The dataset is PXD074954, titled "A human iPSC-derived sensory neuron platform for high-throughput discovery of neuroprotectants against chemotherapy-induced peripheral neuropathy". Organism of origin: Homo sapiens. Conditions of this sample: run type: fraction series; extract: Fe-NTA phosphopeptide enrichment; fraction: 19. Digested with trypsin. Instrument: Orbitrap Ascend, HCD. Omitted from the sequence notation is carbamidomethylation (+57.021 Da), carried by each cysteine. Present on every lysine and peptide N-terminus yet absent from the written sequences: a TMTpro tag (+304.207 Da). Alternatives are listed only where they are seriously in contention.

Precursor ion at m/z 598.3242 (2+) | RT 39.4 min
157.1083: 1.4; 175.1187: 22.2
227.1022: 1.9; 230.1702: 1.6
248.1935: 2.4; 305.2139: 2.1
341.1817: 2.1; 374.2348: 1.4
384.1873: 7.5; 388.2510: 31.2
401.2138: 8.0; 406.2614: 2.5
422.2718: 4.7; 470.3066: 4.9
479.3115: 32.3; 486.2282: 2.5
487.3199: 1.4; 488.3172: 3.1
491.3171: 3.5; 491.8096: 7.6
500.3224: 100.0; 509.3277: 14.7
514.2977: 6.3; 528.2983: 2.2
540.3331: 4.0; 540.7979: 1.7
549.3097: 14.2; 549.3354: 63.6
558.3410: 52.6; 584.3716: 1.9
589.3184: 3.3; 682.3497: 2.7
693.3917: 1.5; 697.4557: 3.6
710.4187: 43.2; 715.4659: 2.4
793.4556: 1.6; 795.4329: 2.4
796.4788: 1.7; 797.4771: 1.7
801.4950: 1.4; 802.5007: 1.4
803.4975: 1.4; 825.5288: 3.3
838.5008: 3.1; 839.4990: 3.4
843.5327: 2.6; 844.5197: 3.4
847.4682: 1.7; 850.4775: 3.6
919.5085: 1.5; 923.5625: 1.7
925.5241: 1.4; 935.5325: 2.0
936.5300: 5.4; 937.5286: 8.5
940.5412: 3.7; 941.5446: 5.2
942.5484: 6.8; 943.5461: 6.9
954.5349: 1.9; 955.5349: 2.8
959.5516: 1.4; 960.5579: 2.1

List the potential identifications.
T[Phospho]PVLPER
Confidence: probable, 95%

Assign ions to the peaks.
157.1083 is y1-H2O+ | 175.1187 is y1+ | 305.2139 is whole tag | 384.1873 is y3-NH3+ | 401.2138 is y3+ | 486.2282 is b1+ | 514.2977 is y4+ | 549.3354 is p-H3PO4++ | 584.3716 is b3-H3PO4+ | 589.3184 is p-H2O++ | 682.3497 is b3+ | 693.3917 is y6-NH3+ | 697.4557 is b4-H3PO4+ | 710.4187 is y6+ | 795.4329 is b4+

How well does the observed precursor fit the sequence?
m/z calculated: 598.3240. Resulting error: +0.3 ppm.